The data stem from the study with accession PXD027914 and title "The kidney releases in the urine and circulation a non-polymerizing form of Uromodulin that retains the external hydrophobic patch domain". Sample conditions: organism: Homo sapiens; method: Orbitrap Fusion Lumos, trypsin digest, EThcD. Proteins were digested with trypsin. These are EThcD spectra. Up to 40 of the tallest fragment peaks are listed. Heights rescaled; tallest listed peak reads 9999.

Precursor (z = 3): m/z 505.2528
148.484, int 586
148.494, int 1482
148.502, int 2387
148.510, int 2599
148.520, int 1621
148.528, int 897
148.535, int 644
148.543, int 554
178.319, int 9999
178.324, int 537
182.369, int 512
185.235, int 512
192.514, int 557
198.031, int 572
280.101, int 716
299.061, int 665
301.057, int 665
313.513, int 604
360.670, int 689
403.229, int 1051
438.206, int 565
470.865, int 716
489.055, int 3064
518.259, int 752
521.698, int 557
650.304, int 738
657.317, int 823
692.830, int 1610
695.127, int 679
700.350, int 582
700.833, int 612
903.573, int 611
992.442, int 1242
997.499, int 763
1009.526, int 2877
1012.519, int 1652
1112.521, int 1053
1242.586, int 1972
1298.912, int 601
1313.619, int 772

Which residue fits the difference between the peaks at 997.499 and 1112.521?
Subtraction gives 115.022, which matches the residue mass of aspartate (D) (115.027).

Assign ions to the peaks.
403.229 is c4 | 518.259 is c5 | 650.304 is y12^2+ | 657.317 is c12^2+ | 692.830 is c13^2+ | 700.833 is y13^2+ | 997.499 is z9 | 1112.521 is z10 | 1242.586 is y11 | 1313.619 is c12

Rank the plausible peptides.
1. LTGNDQIAQM[Oxidation]HAAK - 99%

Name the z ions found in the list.
z9 and z10.

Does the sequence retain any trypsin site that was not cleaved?
Missed cleavages: none.

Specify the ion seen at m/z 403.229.
The signal at m/z 403.229 corresponds to c4, namely the first 4 residues (LTGN), charge 1+.

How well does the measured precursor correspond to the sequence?
The m/z calculates to 505.2524, so the error is +0.7 ppm.